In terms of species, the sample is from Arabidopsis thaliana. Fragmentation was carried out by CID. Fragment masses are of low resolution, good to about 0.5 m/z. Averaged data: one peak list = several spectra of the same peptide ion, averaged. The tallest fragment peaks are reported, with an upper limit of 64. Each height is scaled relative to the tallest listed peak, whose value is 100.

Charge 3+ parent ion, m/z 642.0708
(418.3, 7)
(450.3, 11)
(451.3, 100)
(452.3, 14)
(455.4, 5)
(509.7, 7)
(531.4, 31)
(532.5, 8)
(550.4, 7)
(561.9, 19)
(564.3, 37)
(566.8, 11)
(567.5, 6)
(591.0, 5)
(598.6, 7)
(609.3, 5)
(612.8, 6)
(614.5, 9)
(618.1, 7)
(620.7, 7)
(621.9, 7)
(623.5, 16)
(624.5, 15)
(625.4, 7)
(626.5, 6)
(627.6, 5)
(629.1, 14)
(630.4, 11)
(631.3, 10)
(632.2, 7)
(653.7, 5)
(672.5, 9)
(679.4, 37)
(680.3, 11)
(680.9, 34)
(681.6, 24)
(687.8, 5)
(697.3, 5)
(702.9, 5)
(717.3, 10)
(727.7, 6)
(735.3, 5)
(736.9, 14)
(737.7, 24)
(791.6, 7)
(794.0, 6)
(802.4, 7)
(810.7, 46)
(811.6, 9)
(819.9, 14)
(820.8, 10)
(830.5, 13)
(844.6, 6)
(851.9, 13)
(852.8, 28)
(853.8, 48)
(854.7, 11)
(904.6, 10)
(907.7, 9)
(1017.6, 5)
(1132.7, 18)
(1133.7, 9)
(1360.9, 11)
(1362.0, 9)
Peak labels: 451.3 (y1), 564.3 (y2), 679.4 (y3), 697.3 (y9^2), 418.3 (b1), 531.4 (b2), 904.6 (b5), 1017.6 (b6), 1132.7 (b7), 566.8 (b7^2), 623.5 (b8^2), 1360.9 (b9), 680.9 (b9^2), 737.7 (b10^2), 614.5 (b8-18^2), 452.3 (y1 iso1), 532.5 (b2 iso1), 680.3 (y3 iso1), 1133.7 (b7 iso1), 1362.0 (b9 iso1)
Putative peptide: [+304.2054]-LILPYLDLDIK[+304.2054]
Confidence: firm
Runners-up: none close
Modified residues: an iTRAQ 8-plex tag on the N-terminus and an iTRAQ 8-plex tag on K11; Elemental formula: C78[13C]14H154N18[15N]2O23; Theoretical neutral mass: 1923.1906 Da; Matched intensity: 46%; Cleavages seen: 8 of 10; Order not shown by the fragments: L3-Y5